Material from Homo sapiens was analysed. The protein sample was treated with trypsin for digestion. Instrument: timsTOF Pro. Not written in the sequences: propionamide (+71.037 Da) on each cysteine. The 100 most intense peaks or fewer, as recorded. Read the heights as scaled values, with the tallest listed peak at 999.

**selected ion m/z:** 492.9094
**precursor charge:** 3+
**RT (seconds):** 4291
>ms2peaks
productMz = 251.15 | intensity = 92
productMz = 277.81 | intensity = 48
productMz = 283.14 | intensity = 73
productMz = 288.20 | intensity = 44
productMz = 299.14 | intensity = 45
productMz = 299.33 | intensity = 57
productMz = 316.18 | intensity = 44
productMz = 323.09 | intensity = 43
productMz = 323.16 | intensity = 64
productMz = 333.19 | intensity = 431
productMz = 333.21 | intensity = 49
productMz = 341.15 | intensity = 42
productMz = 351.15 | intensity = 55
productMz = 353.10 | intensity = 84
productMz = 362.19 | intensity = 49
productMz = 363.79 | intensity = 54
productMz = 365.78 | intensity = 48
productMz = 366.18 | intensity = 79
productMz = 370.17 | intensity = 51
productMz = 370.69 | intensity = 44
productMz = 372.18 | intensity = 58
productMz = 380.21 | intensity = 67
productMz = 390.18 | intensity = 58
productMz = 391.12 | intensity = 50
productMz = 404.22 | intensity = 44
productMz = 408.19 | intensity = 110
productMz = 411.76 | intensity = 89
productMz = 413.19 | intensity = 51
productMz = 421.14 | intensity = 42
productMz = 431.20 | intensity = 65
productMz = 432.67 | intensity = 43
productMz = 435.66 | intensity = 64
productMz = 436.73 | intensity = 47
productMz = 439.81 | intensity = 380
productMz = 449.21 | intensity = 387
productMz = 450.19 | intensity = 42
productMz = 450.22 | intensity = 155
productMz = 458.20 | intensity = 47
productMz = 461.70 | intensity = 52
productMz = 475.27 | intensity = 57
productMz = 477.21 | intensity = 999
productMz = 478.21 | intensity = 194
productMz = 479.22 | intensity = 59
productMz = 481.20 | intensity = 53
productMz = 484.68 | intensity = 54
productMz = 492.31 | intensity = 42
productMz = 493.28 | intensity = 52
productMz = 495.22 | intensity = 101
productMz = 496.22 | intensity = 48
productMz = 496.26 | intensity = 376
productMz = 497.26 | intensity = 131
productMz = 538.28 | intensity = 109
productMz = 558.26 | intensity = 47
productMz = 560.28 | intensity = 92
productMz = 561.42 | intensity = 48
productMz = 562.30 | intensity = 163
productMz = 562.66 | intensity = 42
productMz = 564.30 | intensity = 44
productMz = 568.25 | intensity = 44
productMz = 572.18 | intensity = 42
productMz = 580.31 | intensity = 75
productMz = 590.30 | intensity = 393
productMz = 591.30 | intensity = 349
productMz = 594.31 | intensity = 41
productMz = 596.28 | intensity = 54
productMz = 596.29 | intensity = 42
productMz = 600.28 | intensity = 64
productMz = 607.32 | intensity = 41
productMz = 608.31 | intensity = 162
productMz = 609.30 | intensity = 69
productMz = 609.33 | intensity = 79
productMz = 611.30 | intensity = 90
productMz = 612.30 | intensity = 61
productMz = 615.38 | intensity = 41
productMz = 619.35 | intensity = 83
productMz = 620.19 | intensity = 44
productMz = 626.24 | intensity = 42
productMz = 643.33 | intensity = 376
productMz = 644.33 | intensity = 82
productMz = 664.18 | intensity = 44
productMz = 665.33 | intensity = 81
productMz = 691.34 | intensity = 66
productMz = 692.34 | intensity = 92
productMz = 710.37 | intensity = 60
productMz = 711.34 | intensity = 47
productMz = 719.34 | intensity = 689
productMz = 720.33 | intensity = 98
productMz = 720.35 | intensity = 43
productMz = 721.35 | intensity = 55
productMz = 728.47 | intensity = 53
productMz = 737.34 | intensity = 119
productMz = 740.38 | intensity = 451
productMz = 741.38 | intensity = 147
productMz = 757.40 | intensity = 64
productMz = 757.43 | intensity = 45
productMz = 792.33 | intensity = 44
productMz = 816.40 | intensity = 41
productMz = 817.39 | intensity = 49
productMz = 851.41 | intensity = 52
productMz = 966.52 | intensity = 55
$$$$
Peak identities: 251.15 internal-LH, 333.19 y2, 362.19 y5-NH3^2, 366.18 internal-DLH, 370.69 y5^2, 408.19 internal-PFY, 477.21 b4-H2O, 478.21 b4-H2O iso1, 479.22 b4-H2O iso2, 493.28 internal-LHLE, 495.22 b4, 496.22 b4 iso1, 496.26 y3, 497.26 y3 iso1, 560.28 y8^2, 580.31 a5, 590.30 b5-H2O, 608.31 b5, 643.33 y4, 644.33 y4 iso1, 665.33 y10-H2O^2, 719.34 b6-H2O, 737.34 b6, 740.38 y5, 741.38 y5 iso1, 816.40 b7-H2O, 851.41 y6-H2O
Ranked matches:
1. EDLHLEPFYWK - 99%
PTMs: none | Calculated monoisotopic mass: 1475.7085 Da | Mass error: -1.5 ppm | Matched intensity: 52% | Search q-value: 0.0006 | From protein: Laminin subunit alpha-2 (LAMA2, P24043) | Species: Homo sapiens | Precursor neutral mass: 1475.706 Da | Order taken from the database: E1-L3, W10-K11